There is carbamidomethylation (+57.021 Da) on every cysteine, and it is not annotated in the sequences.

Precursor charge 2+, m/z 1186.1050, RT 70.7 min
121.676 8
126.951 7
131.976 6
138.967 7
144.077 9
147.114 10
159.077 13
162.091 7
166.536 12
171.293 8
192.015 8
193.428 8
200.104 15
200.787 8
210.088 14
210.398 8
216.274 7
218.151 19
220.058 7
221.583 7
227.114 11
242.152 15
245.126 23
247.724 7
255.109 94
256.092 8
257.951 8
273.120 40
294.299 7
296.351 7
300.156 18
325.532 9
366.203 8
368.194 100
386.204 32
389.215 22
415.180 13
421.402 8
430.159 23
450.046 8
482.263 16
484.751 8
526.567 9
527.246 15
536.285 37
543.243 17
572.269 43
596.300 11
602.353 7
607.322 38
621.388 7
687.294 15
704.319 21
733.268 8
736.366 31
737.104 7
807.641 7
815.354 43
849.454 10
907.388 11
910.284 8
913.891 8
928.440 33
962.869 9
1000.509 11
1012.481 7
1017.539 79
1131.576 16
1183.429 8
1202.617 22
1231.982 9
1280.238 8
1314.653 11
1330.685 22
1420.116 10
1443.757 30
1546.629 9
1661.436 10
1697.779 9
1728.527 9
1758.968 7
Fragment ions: 147.114 is y1 | 218.151 is y2 | 389.215 is y4 | 536.285 is y5 | 607.322 is y6 | 736.366 is y7 | 849.454 is y8 | 1017.539 is y10 | 1131.576 is y11 | 1202.617 is y12 | 1330.685 is y13 | 1443.757 is y14 | 1000.509 is y10-17 | 482.263 is internal PALEA
First choice: [Carbamyl]-KGTLEDQIIQANPALEAFGNAK
Chance of being right: 85%
Other candidates: other, 15%
Error: -9.5 ppm; Bonds covered: 12 of 21; Stretches of unproven order: K1-I8, P13-A14, G19-N20

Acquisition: Sampled organism(s): Homo sapiens. Sample conditions: clinical group: histologically normal; time: adult; material: heart; extract: SDS-PAGE gel protein fractionation; method: gel fractionation, LTQ Orbitrap Velos; fraction: 06. Acquired with HCD fragmentation.